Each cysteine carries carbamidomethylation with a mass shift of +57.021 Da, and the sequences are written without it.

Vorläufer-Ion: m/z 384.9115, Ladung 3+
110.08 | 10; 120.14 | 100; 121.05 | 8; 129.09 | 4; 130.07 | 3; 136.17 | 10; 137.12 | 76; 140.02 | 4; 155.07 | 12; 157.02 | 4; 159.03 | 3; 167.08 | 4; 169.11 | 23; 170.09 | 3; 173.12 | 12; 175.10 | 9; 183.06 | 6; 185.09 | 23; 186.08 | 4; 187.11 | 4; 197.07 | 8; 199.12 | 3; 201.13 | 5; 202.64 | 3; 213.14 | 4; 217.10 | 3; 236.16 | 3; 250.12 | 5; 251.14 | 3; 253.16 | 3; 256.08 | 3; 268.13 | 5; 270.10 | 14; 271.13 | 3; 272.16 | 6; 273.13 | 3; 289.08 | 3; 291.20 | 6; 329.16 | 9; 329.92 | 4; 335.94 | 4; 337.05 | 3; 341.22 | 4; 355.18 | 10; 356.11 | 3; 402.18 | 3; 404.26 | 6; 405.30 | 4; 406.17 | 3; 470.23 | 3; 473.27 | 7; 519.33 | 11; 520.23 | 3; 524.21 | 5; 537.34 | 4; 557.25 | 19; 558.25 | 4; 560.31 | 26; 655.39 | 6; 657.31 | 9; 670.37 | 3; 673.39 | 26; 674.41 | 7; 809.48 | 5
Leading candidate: FPVK[Label:13C(6)15N(2)]PGDLK[Label:13C(6)15N(2)]K[Label:13C(6)15N(2)]
P(correct): 99%
Not ruled out: -
Modified residues: a heavy SILAC label on K4, a heavy SILAC label on K9 and a heavy SILAC label on K10 | Elemental formula: C36[13C]18H89N7[15N]6O13 | Calculated mass: 1151.7129 Da | Error: -0.2 ppm | Matched intensity: 47% | Neutral mass: 1151.713 Da | Stretches of unproven order: F1-V3, P5-G6
Fragment matches: 120.14 is F immonium, 137.12 is y1-H2O, 155.07 is y1, 217.10 is a2, 291.20 is y2, 404.26 is y3, 519.33 is y4, 520.23 is y4 M+1, 560.31 is b5-NH3, 673.39 is y6, 674.41 is y6 M+1, 809.48 is y7

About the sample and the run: Species: Homo sapiens. The instrument in this experiment was Orbitrap Fusion. The fragment scans are low resolution (about ±0.5 m/z).